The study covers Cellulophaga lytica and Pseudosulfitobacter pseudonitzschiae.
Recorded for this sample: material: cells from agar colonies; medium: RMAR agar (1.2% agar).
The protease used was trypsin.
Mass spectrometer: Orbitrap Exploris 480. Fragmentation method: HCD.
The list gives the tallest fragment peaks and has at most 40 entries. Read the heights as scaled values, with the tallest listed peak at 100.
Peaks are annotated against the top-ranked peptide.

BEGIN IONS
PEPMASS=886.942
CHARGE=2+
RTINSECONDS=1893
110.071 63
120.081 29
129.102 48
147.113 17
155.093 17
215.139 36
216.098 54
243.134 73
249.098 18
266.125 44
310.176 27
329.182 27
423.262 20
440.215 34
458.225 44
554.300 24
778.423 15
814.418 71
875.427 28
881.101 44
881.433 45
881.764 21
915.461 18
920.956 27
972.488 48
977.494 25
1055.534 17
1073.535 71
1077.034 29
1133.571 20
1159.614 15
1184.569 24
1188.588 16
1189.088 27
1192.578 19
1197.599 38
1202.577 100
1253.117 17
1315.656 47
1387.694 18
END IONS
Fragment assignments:
m/z 129.10: y1-H2O+
m/z 147.11: y1+
m/z 215.14: a2+
m/z 216.10: internal SQ
m/z 243.13: b2+
m/z 310.18: y2+
m/z 329.18: internal SQI
m/z 423.26: y3+
m/z 440.22: b4-H2O+
m/z 458.23: b4+
m/z 554.30: y4+
m/z 814.42: y6+
m/z 915.46: y7+
m/z 972.49: y8+
m/z 1073.54: y9+
m/z 1184.57: y10-H2O+
m/z 1202.58: y10+
m/z 1315.66: y11+
Sequence: LESQIETGTPYMLYK, very strong
Chemical formula: C80H125N17O26S | Calculated monoisotopic mass: 1771.8702 Da | Explained intensity: 57% | Cleavages seen: 11 of 14 | Protein's organism: Cellulophaga lytica | Measured neutral mass: 1771.869 Da